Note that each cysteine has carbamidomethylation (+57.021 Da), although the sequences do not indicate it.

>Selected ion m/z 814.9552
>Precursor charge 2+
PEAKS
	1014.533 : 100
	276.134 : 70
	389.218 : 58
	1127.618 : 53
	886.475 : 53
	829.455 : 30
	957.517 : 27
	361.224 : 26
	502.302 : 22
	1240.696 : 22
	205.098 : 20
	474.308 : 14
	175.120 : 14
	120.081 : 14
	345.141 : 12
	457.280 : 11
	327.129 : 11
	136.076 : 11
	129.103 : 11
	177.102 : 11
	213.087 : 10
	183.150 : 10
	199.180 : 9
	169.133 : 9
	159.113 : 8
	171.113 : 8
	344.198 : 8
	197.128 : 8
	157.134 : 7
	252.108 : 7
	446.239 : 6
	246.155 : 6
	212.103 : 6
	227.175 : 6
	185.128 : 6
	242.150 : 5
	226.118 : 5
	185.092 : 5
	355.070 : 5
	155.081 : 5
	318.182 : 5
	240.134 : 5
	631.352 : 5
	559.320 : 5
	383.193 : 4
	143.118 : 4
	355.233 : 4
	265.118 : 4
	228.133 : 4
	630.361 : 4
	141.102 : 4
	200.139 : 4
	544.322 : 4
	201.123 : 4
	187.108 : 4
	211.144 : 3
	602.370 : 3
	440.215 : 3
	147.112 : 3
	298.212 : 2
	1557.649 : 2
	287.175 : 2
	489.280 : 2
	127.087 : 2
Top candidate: GFAIIIGAGPTSGAGIAR, good
Modifications: none; Theoretical neutral mass: 1627.9046 Da; Precursor error: -5.4 ppm; Matched intensity: 75%; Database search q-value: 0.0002; Precursor neutral mass: 1627.896 Da
Explained peaks: F immonium 120.081 | GP-CO internal 127.087 | IG-CO internal 143.118 | GP internal 155.081 | AI-CO internal 157.134 | IG internal 171.113 | y1 175.120 | a2 177.102 | AI internal 185.128 | II-CO internal 199.180 | b2 205.098 | AGP internal 226.118 | II internal 227.175 | IGA internal 242.150 | y2 246.155 | b3 276.134 | AII internal 298.212 | IIGA internal 355.233 | a4 361.224 | b4 389.218 | a5 474.308 | b5 502.302 | y6 544.322 | y7 631.352 | y9 829.455 | y10 886.475 | y11 957.517 | y12 1014.533 | y13 1127.618 | y14 1240.696

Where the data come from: The material is from Verticillium dahliae JR2. Protease: trypsin. Acquisition instrument: Q Exactive HF. Multiply charged fragments may be listed at their singly charged m/z, since the data were charge-deconvoluted.